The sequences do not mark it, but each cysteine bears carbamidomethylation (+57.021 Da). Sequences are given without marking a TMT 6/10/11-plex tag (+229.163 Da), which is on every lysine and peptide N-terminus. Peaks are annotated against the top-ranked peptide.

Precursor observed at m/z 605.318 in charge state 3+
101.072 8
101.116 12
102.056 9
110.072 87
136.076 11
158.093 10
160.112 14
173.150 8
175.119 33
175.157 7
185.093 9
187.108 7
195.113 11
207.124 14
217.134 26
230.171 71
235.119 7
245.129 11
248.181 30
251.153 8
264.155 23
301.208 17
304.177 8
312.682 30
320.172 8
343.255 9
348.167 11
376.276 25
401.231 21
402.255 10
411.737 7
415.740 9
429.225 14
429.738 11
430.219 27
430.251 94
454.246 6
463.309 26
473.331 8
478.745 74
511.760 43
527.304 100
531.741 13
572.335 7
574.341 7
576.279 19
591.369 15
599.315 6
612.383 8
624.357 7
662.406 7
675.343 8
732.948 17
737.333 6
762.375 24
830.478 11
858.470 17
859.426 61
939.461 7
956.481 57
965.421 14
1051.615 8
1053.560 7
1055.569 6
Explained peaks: y1 +R (175.12); y5 (576.28); y6 +V (675.34); y7 +S (762.38); y8 +P (859.43); y8²⁺ (430.22); y9 +P (956.48); y9²⁺ (478.75); b1 +A (301.21); b2 +E (430.25); b3 +P (527.30); b4 +P (624.36); b6 +PH (858.47); b6²⁺ (429.74); y1-NH3 (158.09); y9-NH3 (939.46); a2 (402.26); a6 (830.48); parent-H2O³⁺ (599.32); internal PS (185.09); internal SV (187.11); internal PP (195.11); internal PH-CO (207.12); internal PH (235.12); internal PPPH (429.23); immonium E (102.06); immonium H (110.07); cleaved tag (230.17)
Shortlist:
1) AEPPPHPPSVNASER | very high, 99%
PTMs: only the fixed ones; Formula: C76[13C]4H125N22[15N]O25; Calculated mass: 1812.9322 Da; Intensity explained: 63%; Cleavages seen: 10 of 14; Precursor neutral mass: 1812.932 Da; Residues whose order the peaks leave open: P5-H6, N11-E14

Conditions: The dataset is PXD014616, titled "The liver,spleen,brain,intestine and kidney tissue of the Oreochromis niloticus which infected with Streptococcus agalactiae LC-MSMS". Origin (species): Oreochromis niloticus niloticus. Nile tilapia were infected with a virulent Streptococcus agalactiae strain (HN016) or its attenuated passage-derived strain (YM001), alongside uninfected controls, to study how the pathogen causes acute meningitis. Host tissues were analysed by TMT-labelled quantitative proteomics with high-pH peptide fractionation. Tissue lysis in urea/SDS, reduction, alkylation, trypsin digestion, TMT labelling, pooling, high-pH reversed-phase fractionation, then nanoLC C18 with Q Exactive MS/MS (m/z 350-1300). The proteins had been digested by trypsin. Fragmentation was carried out by HCD, with Q Exactive as the instrument.